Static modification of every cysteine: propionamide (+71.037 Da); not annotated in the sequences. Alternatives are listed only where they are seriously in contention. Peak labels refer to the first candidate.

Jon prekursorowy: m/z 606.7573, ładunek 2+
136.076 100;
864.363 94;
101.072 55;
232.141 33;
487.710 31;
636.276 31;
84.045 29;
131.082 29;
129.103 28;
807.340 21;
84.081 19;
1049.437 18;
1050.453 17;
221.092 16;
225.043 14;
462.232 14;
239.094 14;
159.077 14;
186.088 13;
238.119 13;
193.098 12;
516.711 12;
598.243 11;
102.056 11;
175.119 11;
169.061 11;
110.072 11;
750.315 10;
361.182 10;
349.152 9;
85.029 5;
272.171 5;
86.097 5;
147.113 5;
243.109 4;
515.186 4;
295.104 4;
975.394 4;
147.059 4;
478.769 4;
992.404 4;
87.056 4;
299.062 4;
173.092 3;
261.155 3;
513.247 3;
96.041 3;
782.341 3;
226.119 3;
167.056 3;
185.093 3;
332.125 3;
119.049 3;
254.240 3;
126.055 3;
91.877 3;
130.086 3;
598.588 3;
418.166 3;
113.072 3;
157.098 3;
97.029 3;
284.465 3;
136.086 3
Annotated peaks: {"175.119": "y(1) +R", "232.141": "y(2) +G", "361.182": "y(3) +E", "462.232": "y(4) +T", "636.276": "y(5) +C", "750.315": "y(6) +N", "807.340": "y(7) +G", "864.363": "y(8) +G", "992.404": "y(9) +Q", "1049.437": "y(10) +G", "221.092": "b(2) +YG", "349.152": "b(3) +Q", "975.394": "y(9)-NH3", "487.710": "y(9)-H2O 2+", "516.711": "y(10)-NH3 2+", "332.125": "b(3)-NH3", "193.098": "a(2)", "598.243": "precursor-NH3 2+", "186.088": "int GQ", "243.109": "int GQG", "84.045": "imm(E-H2O)", "87.056": "imm(N)", "101.072": "imm(Q)", "102.056": "imm(E)", "136.076": "imm(Y)"}
Potential peptides:
1. YGQGGNCTEGR (very strong, 99%)
Elemental formula: C47H73N17O19S | Theoretical neutral mass: 1211.4989 Da | Precursor error: +0.9 ppm | Cleavages seen: 10 of 10 | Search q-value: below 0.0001 | From protein: Secernin-3 (SCRN3, Q0VDG4) | Residues the ladder does not order: none

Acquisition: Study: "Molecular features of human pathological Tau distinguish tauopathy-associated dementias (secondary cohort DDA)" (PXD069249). Source organism: Homo sapiens. Sample details: material: brain tissue, Brodmann area 39; extract: sarkosyl-insoluble fraction; clinical group: Pick's disease. Digestion of the proteins employed trypsin. Recorded with HCD fragmentation (instrument: Q Exactive HF).